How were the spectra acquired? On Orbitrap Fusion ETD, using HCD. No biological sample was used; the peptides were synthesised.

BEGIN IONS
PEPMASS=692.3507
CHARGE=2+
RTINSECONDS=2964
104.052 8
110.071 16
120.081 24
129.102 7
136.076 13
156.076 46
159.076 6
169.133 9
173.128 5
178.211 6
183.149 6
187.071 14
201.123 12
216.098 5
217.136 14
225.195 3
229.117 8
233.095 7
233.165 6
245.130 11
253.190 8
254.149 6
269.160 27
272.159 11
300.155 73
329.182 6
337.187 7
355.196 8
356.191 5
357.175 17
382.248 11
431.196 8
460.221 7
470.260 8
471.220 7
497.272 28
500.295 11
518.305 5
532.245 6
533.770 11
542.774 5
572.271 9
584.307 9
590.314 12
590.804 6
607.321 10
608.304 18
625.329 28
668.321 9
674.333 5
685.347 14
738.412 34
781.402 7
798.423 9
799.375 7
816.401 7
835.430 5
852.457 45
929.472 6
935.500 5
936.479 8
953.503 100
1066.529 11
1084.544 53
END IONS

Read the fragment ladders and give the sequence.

The precursor is at m/z 692.3507, its charge is 2+, and its neutral mass is 1382.687 Da.

The y series is read from the C-terminus and starts from water plus a proton (19.018):
y1 156.076: +137.058 = H
y2 269.160: +113.084 = L/I
y3 382.248: +113.088 = L/I
y4 497.272: +115.024 = D
y5 625.329: +128.057 = Q
y6 738.412: +113.083 = L/I
y7 852.457: +114.045 = N
y8 953.503: +101.046 = T
y9 1084.544: +131.041 = M
Gap from the last y ion to MH+: 299.15 = possibly L/I + W

Here is the b series, read from the N-terminus and starting from a proton (1.007):
b(n) 187.071: +186.064 = possibly W, or A + D, or E + G
b(n) 300.155: +113.084 = L/I
b(n) 431.196: +131.041 = M
b(n) 532.245: +101.049 = T

Result: <186.064>LMTNLQDLLH, incomplete where a mass is shown. L stands for leucine or isoleucine, which have the same mass.

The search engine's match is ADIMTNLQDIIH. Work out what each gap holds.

- AD: calculated 186.064, observed 186.064
Whole peptide: calculated 1382.686 Da, measured 1382.687.

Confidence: 0.99
Peak labels: y1+ at 156.076, y2+ at 269.160, y3+ at 382.248, y4+ at 497.272, y5+ at 625.329, y6+ at 738.412, y7+ at 852.457, y8+ at 953.503, y9+ at 1084.544, y9++ at 542.774, b2+ at 187.071, b3+ at 300.155, b4+ at 431.196, b5+ at 532.245, y5-H2O+ at 607.321, y5-NH3+ at 608.304, y7-NH3+ at 835.430, y8-H2O+ at 935.500, y8-NH3+ at 936.479, y9-H2O+ at 1066.529, y9-H2O++ at 533.770, y10-H2O++ at 590.314, y10-NH3++ at 590.804, a2+ at 159.076, a3+ at 272.159, int. DI-CO at 201.123, int. TN at 216.098, int. IM-CO at 217.136, int. DI at 229.117, int. MT at 233.095, int. IM at 245.130, int. TNL at 329.182, int. NLQ at 356.191, int. LQD at 357.175, int. IMTN at 460.221, int. LQDI at 470.260, int. NLQD at 471.220, imm M at 104.052, imm H at 110.071